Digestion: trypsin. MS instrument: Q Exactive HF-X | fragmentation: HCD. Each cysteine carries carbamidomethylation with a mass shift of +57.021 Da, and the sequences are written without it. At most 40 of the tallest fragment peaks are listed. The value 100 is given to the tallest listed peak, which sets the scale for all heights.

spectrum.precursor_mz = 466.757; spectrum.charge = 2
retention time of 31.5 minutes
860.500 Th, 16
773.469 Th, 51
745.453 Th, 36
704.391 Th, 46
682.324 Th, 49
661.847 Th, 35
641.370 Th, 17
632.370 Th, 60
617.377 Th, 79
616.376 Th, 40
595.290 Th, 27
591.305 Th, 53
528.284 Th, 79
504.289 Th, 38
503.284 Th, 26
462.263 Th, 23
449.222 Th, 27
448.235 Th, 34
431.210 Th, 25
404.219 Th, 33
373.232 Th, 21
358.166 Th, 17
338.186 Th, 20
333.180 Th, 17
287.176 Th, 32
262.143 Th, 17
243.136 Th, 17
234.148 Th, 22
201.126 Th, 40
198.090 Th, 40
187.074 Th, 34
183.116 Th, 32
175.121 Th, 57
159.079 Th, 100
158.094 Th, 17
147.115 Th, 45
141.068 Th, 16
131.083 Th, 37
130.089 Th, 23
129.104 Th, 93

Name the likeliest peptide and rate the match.
EVIEEVSK
ID confidence: 99%
Lower-ranked matches: none close

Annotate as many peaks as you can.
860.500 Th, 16 [none]
773.469 Th, 51 [none]
745.453 Th, 36 [none]
704.391 Th, 46 [y6]
682.324 Th, 49 [none]
661.847 Th, 35 [none]
641.370 Th, 17 [none]
632.370 Th, 60 [none]
617.377 Th, 79 [none]
616.376 Th, 40 [none]
595.290 Th, 27 [none]
591.305 Th, 53 [y5]
528.284 Th, 79 [none]
504.289 Th, 38 [none]
503.284 Th, 26 [none]
462.263 Th, 23 [y4]
449.222 Th, 27 [none]
448.235 Th, 34 [none]
431.210 Th, 25 [none]
404.219 Th, 33 [none]
373.232 Th, 21 [none]
358.166 Th, 17 [none]
338.186 Th, 20 [none]
333.180 Th, 17 [none]
287.176 Th, 32 [none]
262.143 Th, 17 [none]
243.136 Th, 17 [none]
234.148 Th, 22 [y2]
201.126 Th, 40 [a2]
198.090 Th, 40 [none]
187.074 Th, 34 [none]
183.116 Th, 32 [none]
175.121 Th, 57 [none]
159.079 Th, 100 [none]
158.094 Th, 17 [none]
147.115 Th, 45 [y1]
141.068 Th, 16 [none]
131.083 Th, 37 [none]
130.089 Th, 23 [y1-NH3]
129.104 Th, 93 [y1-H2O]

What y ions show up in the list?
y1, y2, y4, y5 and y6.